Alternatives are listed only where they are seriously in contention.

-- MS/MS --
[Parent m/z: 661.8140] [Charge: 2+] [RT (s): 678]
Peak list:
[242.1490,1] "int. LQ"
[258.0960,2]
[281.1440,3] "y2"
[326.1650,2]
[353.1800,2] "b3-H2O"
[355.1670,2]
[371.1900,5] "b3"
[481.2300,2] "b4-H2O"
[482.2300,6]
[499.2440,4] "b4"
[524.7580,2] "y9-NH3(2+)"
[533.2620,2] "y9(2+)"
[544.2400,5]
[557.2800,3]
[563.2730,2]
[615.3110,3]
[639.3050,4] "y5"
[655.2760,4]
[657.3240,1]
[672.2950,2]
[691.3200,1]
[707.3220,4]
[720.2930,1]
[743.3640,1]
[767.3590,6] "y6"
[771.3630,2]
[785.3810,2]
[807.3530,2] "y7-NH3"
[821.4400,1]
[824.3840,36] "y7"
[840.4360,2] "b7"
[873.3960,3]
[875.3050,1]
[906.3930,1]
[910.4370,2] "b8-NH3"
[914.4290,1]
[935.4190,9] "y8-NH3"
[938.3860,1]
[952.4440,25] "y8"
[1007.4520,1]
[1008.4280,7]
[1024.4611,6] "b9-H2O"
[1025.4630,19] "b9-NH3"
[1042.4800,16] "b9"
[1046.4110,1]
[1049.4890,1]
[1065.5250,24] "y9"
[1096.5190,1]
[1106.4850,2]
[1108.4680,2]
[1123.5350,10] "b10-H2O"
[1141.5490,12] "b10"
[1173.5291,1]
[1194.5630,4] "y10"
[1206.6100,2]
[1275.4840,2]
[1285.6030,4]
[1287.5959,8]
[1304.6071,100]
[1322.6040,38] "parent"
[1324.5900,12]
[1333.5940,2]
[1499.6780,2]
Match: QELQGQRSDVY
Posterior probability: 99%
Runners-up: none
PTMs: none | Molecular formula: C55H87N17O21 | Monoisotopic mass: 1321.6262 Da | Intensity explained: 54% | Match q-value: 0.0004 | From protein: TYRO protein tyrosine kinase-binding protein (TYROBP, O43914) | Protein's organism: Homo sapiens

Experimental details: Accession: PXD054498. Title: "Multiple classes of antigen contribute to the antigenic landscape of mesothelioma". This sample is of Homo sapiens origin. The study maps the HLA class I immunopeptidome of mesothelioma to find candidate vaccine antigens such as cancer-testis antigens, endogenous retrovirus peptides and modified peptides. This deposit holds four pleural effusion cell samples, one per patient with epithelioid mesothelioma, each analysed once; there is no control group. Undigested sample; no protease applied. Tandem mass spectra were obtained on Bruker Daltonics timsTOF series.